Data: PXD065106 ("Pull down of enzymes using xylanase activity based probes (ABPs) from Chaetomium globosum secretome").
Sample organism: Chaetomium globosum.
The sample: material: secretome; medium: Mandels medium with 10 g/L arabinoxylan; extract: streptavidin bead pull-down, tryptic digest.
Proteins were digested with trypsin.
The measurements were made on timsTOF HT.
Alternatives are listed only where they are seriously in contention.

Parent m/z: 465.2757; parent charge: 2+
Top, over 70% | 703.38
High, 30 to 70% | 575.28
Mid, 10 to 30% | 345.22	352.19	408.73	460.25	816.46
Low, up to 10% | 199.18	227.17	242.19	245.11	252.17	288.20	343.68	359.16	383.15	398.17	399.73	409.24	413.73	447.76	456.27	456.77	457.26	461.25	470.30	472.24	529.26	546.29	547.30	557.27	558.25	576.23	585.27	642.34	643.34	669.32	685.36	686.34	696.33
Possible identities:
  LLKDDGIR	99%
PTMs: none
Formula: C40H72N12O13
Error: +2.9 ppm
Share of listed intensity explained: 90%
Bonds covered: 6 of 7
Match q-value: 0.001
From protein: Beta-xylanase (CHGG_03680, Q2H7X4)
Species: Chaetomium globosum
Neutral mass: 928.537 Da
Stretches of unproven order: I7-R8
Fragment annotation: {"199.18": "a2", "227.17": "b2", "242.19": "internal LK", "288.20": "y2", "343.68": "y6-NH3^2", "345.22": "y3", "352.19": "y6^2", "399.73": "y7-H2O^2", "408.73": "y7^2", "456.27": "precursor-H2O^2", "456.77": "precursor-NH3^2", "460.25": "y4", "470.30": "b4", "472.24": "internal LKDD", "557.27": "y5-H2O", "558.25": "y5-NH3", "575.28": "y5", "642.34": "b6", "685.36": "y6-H2O", "686.34": "y6-NH3", "703.38": "y6", "816.46": "y7"}